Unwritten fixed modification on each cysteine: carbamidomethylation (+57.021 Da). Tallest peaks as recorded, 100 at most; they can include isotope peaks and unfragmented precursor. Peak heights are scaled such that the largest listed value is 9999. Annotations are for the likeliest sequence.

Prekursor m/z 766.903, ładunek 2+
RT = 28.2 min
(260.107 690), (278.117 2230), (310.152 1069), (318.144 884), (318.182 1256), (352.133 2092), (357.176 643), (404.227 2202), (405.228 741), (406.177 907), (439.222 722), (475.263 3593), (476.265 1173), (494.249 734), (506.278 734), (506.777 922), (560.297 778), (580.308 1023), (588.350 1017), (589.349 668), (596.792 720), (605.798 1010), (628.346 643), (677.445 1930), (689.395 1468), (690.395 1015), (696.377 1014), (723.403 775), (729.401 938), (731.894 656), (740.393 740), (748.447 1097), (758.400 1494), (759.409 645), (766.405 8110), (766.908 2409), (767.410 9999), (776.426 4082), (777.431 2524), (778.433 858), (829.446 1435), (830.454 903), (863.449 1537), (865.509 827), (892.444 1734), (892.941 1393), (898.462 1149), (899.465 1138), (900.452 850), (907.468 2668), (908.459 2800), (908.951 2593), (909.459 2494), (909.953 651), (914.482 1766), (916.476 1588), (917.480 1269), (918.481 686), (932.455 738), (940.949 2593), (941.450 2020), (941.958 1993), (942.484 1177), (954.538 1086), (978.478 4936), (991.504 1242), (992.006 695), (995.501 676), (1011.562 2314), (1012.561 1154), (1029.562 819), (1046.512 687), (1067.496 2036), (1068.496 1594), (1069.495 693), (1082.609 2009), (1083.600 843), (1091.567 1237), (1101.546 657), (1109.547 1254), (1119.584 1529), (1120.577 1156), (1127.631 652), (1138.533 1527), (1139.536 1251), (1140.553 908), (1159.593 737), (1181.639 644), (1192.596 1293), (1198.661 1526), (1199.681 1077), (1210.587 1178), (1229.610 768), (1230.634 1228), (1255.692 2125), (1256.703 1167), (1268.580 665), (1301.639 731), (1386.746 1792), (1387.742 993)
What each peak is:
- 278.117: y2
- 406.177: y4
- 729.401: y7
- 954.538: y9
- 1011.562: y10
- 506.278: y10++
- 1082.609: y11
- 352.133: b3
- 1127.631: b11
- 1198.661: b12
- 1255.692: b13
- 628.346: b13++
- 1386.746: b14
- 260.107: y2-H2O
- 1181.639: b12-NH3
- 758.400: precursor-NH3++
- 766.908: precursor++
- 506.777: y10++ isotope
- 1012.561: y10 isotope
- 1256.703: b13 isotope
- 1387.742: b14 isotope
Potential peptides:
  MGYVAGPKPLLAGMQ (0.99)
Explained intensity: 19%
Backbone bonds with an ion: 9 of 14
Protein: Aminotransferase (MXAN_3386, Q1D6Z0)
Location: 245-259
Taxon: Myxococcus xanthus
Termini: one end was not made by the enzyme

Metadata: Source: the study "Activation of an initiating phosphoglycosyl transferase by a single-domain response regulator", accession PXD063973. Sample origin: Myxococcus xanthus DK 1622. Sample conditions: strain: DK1622 background; material: cells. The enzyme used for digestion was trypsin. Which instrument and fragmentation? Orbitrap Exploris 480 and HCD.